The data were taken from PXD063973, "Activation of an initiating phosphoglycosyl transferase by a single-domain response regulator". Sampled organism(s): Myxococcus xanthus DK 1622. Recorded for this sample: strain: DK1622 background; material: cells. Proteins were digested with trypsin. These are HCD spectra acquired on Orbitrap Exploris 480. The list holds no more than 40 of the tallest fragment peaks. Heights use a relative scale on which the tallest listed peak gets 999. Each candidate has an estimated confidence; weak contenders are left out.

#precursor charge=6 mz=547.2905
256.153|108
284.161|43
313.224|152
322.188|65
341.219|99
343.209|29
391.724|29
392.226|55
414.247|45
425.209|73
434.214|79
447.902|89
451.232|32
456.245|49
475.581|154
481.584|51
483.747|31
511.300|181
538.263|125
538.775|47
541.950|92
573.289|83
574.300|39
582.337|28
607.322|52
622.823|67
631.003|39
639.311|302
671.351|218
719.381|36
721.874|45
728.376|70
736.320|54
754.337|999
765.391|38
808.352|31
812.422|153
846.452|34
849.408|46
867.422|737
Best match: RGQGPETTIVHHAAPAPVAASVGVEYTAPAAPR [0.90]
Modified residues: none | Formula: C144H228N44O44 | Monoisotopic mass: 3277.6956 Da | Precursor mass error: +1.1 ppm | From protein: Biotin carboxyl carrier protein of acetyl-CoA carboxylase (accB, Q1D0B8) | Measured neutral mass: 3277.699 Da | Residues the ladder does not order: R1-A14, P15-A16, A20-E25, Y26-T27, A31-R33
Annotated peaks: y3 343.209; y4 414.247; y5 511.300; y5++ 256.153; y6 582.337; y8 846.452; b14++ 728.376; b16++ 812.422; b16+++ 541.950; b17+++ 574.300; b18+++ 607.322; b19+++ 631.003; y15-NH3++ 721.874